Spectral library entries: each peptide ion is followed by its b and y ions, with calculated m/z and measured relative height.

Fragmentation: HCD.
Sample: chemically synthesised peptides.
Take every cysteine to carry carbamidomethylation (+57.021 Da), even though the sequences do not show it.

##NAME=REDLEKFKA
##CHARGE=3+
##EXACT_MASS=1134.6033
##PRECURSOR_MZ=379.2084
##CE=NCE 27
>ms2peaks
(201.09 2) b3++ / (218.15 13) y2 / (247.16 3) y4++ / (286.15 8) b2 / (365.22 14) y3 /
(368.22 9) y6++ / (401.18 100) b3 / (459.74 7) b7++ / (493.31 15) y4 / (514.26 36) b4 /
(523.79 5) b8++ / (622.36 10) y5 / (643.30 23) b5 / (771.40 15) b6 / (918.47 5) b7

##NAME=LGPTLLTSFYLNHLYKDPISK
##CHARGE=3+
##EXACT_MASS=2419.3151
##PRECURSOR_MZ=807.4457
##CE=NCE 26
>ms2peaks
(147.11 6) y1 / (234.14 6) y2 / (369.21 6) b4 / (444.28 21) y4 / (482.30 12) b5 /
(595.38 6) b6 / (745.90 6) y12++ / (783.46 6) b8 / (819.44 9) y13++ / (850.47 6) y7 /
(862.95 27) y14++ / (913.48 97) y15++ / (970.02 100) y16++ / (989.03 6) b17++ / (1026.56 45) y17++ /
(1077.09 24) y18++ / (1100.61 3) y9 / (1125.61 12) y19++ / (1154.12 18) y20++

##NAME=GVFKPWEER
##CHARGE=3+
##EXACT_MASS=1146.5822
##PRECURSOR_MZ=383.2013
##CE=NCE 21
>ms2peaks
(157.10 16) b2 / (304.17 4) b3 / (358.67 23) y5++ / (422.72 10) b7++ / (433.20 3) y3 /
(496.25 59) y7++ / (619.28 2) y4 / (716.34 100) y5

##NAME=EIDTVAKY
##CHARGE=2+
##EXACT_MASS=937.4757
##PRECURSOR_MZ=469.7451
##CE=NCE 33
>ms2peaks
(182.08 34) y1 / (243.13 11) b2 / (310.18 100) y2 / (381.21 85) y3 / (459.21 4) b4 /
(480.28 53) y4 / (581.33 37) y5 / (696.36 80) y6 / (809.44 4) y7

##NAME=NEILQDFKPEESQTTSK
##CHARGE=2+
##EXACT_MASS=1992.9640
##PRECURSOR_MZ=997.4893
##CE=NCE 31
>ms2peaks
(147.11 6) y1 / (234.14 13) y2 / (244.09 96) b2 / (335.19 13) y3 / (357.18 100) b3 /
(436.24 12) y4 / (470.26 22) b4 / (503.74 1) y9++ / (564.30 4) y5 / (598.32 3) b5 /
(641.32 3) y11++ / (651.33 14) y6 / (713.35 7) b6 / (762.86 3) y13++ / (780.37 9) y7 /
(819.40 14) y14++ / (860.41 5) b7 / (875.95 8) y15++ / (909.42 3) y8 / (940.47 2) y16++ /
(1006.47 89) y9 / (1134.56 18) y10 / (1281.63 20) y11 / (1396.66 20) y12 / (1430.68 2) b12 /
(1524.72 9) y13 / (1637.80 14) y14

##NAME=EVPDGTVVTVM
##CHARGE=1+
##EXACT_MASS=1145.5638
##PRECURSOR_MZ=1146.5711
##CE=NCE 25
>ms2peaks
(229.12 3) b2 / (350.17 4) y3 / (548.31 4) y5 / (599.27 27) b6 / (698.34 74) b7 /
(797.40 77) b8 / (898.45 53) b9 / (918.46 100) y9 / (997.52 51) b10

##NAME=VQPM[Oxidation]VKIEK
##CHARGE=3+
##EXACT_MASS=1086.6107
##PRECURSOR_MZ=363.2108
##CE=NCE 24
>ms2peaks
(147.11 7) y1 / (228.13 13) b2 / (276.16 3) y2 / (382.22 2) y6++ / (389.24 3) y3 /
(430.75 100) y7++ / (517.33 3) y4 / (616.40 7) y5 / (763.44 5) y6

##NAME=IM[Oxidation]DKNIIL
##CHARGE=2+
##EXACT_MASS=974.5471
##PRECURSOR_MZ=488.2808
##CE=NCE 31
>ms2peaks
(132.10 18) y1 / (245.19 11) y2 / (261.13 9) b2 / (309.65 4) b5++ / (366.19 9) b6++ /
(376.15 4) b3 / (504.25 7) b4 / (618.29 43) b5 / (731.38 100) b6 / (844.46 7) b7 /
(862.47 6) y7

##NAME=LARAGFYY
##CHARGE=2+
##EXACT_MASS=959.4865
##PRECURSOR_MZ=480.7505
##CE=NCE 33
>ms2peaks
(182.08 77) y1 / (185.13 5) b2 / (341.23 7) b3 / (345.14 13) y2 / (412.27 2) b4 /
(469.29 9) b5 / (616.36 100) b6 / (776.37 7) y6 / (779.42 66) b7 / (847.41 9) y7

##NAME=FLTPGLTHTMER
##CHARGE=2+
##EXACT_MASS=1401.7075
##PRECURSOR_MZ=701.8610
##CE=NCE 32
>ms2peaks
(175.12 7) y1 / (261.16 42) b2 / (304.16 2) y2 / (362.21 9) b3 / (387.68 4) y6++ /
(435.20 4) y3 / (444.22 5) y7++ / (472.73 14) y8++ / (521.26 100) y9++ / (536.25 10) y4 /
(571.78 30) y10++ / (673.31 20) y5 / (774.36 25) y6 / (887.44 8) y7 / (944.46 20) y8 /
(1041.51 91) y9 / (1142.56 18) y10 / (1255.65 1) y11

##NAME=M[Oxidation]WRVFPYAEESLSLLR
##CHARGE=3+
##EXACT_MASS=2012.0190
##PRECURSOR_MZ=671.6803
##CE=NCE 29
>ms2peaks
(175.12 18) y1 / (288.20 18) y2 / (301.21 3) y5++ / (368.68 21) b5++ / (401.29 19) y3 /
(417.21 54) b6++ / (488.32 79) y4 / (490.22 4) b3 / (498.74 22) b7++ / (534.26 37) b8++ /
(589.29 13) b4 / (598.78 24) b9++ / (601.40 43) y5 / (639.34 10) y11++ / (663.30 7) b10++ /
(688.44 100) y6 / (706.82 4) b11++ / (736.36 91) b5 / (763.36 2) b12++ / (817.48 71) y7 /
(933.50 5) y15++ / (946.52 55) y8 / (996.48 42) b7 / (1017.56 44) y9 / (1067.51 36) b8 /
(1180.62 9) y10 / (1196.56 15) b9 / (1277.67 6) y11